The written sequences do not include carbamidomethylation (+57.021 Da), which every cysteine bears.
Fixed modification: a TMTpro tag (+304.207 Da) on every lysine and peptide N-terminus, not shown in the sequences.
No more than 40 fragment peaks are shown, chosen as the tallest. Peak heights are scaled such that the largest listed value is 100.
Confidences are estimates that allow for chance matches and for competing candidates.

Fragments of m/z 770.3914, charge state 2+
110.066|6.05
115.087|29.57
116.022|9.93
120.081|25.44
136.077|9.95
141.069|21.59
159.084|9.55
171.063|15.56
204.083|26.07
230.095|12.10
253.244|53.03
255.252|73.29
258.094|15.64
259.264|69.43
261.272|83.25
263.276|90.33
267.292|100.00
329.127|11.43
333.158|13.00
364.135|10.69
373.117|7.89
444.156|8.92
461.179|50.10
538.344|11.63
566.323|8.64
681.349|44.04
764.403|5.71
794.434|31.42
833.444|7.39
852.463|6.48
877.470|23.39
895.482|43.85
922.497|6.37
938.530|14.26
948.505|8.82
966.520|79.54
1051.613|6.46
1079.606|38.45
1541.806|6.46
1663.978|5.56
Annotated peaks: 461.179 is y(4), 566.323 is b(2) +NF, 681.349 is b(3) +D, 794.434 is b(4) +L, 895.482 is b(5) +T, 966.520 is b(6) +A, 1079.606 is b(7) +I, 444.156 is y(4)-NH3, 877.470 is b(5)-H2O, 948.505 is b(6)-H2O, 938.530 is a(6), 1051.613 is a(7), 329.127 is internal PCA, 120.081 is F immonium
Possible identities:
#1 NFDLTAIPCAN - confident
Mods: only the fixed ones
Molecular formula: C61[13C]7H107N15[15N]2O21S
Calculated mass: 1538.7724 Da
Mass error: -2.7 ppm
Intensity explained: 36%
Backbone bonds with an ion: 6 of 10
Neutral mass: 1538.768 Da
Specificity: one end was not made by the enzyme
Residues whose order the peaks leave open: N1-F2, P8-N11

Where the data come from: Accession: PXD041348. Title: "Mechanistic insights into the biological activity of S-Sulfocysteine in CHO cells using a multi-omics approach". The biological source of the sample is Cricetulus griseus. Proteolysis: trypsin. Spectrometer: timsTOF Pro.